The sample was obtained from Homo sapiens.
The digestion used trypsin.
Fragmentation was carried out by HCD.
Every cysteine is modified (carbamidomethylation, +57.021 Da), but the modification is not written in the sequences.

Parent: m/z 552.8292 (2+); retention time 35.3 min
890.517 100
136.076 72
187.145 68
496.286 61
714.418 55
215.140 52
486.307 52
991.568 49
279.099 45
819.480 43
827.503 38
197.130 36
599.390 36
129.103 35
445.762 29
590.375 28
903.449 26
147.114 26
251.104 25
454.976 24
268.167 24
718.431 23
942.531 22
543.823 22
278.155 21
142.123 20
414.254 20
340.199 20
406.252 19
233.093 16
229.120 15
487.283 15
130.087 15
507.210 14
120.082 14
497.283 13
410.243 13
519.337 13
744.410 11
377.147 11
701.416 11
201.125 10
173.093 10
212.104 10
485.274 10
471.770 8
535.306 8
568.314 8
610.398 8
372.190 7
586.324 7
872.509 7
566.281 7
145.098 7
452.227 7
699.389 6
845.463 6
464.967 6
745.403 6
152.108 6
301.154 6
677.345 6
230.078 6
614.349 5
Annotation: {"y8": 890.517, "a2": 187.145, "y9++": 496.286, "b2": 215.140, "y9": 991.568, "y7": 819.480, "b8": 827.503, "b2-H2O": 197.130, "y1-H2O": 129.103, "y8++": 445.762, "y5": 590.375, "y1": 147.114, "b3-H2O": 268.167, "y6": 718.431, "p-H2O++": 543.823, "y2": 278.155, "b8++": 414.254, "y3": 406.252, "y9-H2O++": 487.283, "y1-NH3": 130.087, "y7++": 410.243, "y4": 519.337, "TA internal": 173.093, "b6-H2O": 568.314, "ATQA internal": 372.190, "b6": 586.324, "y8-H2O": 872.509, "TA-CO internal": 145.098, "ATQ internal": 301.154}
Call: ITATQALKMK
Chance of being right: 99%
PTMs: none; Share of listed intensity explained: 56%; Backbone bonds with an ion: 9 of 9; From protein: Cyclin-dependent kinase 7 (CDK7, P50613); Location: 284-293; Species: Homo sapiens; Observed mass: 1103.644 Da; Residues the ladder does not order: none